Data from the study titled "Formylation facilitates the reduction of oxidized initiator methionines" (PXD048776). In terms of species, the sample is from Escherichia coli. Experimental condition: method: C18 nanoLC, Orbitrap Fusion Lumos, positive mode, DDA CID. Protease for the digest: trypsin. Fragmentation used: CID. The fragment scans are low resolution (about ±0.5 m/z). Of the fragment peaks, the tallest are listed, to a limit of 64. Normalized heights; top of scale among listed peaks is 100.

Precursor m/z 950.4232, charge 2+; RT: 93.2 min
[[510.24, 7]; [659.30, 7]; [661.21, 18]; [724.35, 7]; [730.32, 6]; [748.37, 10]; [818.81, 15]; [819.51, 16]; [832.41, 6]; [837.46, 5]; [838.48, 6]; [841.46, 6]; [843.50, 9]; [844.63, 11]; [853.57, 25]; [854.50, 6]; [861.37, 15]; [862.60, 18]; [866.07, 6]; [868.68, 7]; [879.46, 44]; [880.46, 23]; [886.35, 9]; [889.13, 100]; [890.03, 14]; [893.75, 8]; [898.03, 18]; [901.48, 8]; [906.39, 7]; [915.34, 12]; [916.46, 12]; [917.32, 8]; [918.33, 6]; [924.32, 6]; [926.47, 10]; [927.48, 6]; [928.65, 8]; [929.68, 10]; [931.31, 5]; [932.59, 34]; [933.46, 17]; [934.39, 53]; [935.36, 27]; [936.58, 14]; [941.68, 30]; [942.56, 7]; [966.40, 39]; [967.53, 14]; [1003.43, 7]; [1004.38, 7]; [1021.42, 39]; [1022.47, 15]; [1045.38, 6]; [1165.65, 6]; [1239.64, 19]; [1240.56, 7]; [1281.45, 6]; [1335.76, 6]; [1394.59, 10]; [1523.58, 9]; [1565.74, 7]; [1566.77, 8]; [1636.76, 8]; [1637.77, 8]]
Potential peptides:
* GYNPNDSWSPYLELSAS: confident
Molecular formula: C85H118N20O30
Matched intensity: 47%
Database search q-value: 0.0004
From protein: MltA-interacting protein (mipA, P0A908)
Precursor neutral mass: 1898.832 Da
Annotated peaks: 879.46: y8 | 966.40: y9 | 1239.64: y11 | 1565.74: y14 | 661.21: b6 | 748.37: b7 | 934.39: b8 | 1021.42: b9 | 1281.45: b11 | 1394.59: b12 | 1523.58: b13 | 1636.76: b14 | 861.37: y8-H2O | 730.32: b7-H2O | 1003.43: b9-H2O | 906.39: a8 | 941.68: precursor-H2O²⁺ | 880.46: y8 iso1 | 935.36: b8 iso1 | 967.53: y9 iso1 | 1022.47: b9 iso1 | 1240.56: y11 iso1 | 1566.77: y14 iso1 | 1637.77: b14 iso1